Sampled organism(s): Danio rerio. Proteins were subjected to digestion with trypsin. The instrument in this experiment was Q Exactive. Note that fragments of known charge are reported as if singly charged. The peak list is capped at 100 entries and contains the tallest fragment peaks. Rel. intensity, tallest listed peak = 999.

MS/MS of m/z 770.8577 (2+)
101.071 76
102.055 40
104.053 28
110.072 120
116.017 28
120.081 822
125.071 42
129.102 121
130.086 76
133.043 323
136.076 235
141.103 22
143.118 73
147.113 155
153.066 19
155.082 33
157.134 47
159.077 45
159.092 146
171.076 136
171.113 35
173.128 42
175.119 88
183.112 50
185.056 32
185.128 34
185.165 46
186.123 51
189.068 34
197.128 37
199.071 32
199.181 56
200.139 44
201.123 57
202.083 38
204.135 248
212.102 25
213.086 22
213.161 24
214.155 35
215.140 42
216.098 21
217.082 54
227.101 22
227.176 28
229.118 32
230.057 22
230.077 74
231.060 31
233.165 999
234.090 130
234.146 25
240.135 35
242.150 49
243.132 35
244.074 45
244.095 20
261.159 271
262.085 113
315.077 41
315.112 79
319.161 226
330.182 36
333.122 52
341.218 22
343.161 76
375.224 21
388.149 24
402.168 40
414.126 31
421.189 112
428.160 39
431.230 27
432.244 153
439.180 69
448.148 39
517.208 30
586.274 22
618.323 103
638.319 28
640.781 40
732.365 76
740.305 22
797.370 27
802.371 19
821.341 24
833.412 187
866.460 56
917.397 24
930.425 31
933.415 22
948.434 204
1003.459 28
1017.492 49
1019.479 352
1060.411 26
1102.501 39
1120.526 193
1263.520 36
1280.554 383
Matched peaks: 120.081 [imm F]; 129.102 [y1-18]; 130.086 [y1-17]; 133.043 [imm C(cam)]; 147.113 [y1]; 159.092 [imm W]; 186.123 [y2-18]; 199.071 [int DT-18]; 201.123 [int LD-28]; 204.135 [y2]; 216.098 [int TN]; 217.082 [int DT]; 229.118 [int LD]; 233.165 [a2]; 234.090 [int C[Carbamidomethyl]T-28]; 244.074 [int C[Carbamidomethyl]T-18]; 261.159 [b2]; 262.085 [int C[Carbamidomethyl]T]; 315.112 [int C[Carbamidomethyl]TA-18]; 319.161 [y3]; 333.122 [int C[Carbamidomethyl]TA]; 421.189 [b3]; 432.244 [y4]; 448.148 [int C[Carbamidomethyl]TAD]; 618.323 [y5]; 640.781 [y11^2]; 732.365 [y6]; 833.412 [y7]; 930.425 [y8-18]; 948.434 [y8]; 1019.479 [y9]; 1120.526 [y10]; 1263.520 [y11-17]; 1280.554 [y11]
Call: FIC[Carbamidomethyl]TADTNWLDGK
Estimated confidence: confident
Other candidates: -
Modifications: carbamidomethylation on C3 | Calculated mass: 1539.7028 Da | Explained intensity: 68% | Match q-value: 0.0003